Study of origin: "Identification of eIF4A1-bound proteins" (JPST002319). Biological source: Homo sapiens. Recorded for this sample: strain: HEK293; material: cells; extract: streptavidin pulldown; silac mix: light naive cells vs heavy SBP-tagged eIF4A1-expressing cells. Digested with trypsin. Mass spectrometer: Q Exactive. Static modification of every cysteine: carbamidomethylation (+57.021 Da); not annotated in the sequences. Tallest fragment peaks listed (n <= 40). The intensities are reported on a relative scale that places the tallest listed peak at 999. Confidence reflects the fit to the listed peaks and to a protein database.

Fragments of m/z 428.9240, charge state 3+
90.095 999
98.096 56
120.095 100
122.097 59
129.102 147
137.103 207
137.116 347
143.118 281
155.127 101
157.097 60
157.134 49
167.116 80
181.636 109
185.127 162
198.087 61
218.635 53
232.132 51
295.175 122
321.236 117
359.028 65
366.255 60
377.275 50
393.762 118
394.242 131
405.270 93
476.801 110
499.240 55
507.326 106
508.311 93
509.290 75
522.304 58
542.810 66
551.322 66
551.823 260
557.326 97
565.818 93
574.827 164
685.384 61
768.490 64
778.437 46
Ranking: {"R(+10)QVLIR(+10)PCSK(+8)": "99%"}
Backbone bonds with an ion: 6 of 9; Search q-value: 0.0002; From protein: Small ribosomal subunit protein uS8 (RPS15A, P62244); Residues: 23-32; Observed mass: 1283.750 Da
Assignments:
y(1)-H2O+ 137.116
y(1)+ 155.127
b(2)+ 295.175
b(6)++ 393.762
b(3)+ 394.242
y(4)+ 499.240
b(4)+ 507.326
b(8)++ 522.304
b(9)++ 565.818
y(6)+ 778.437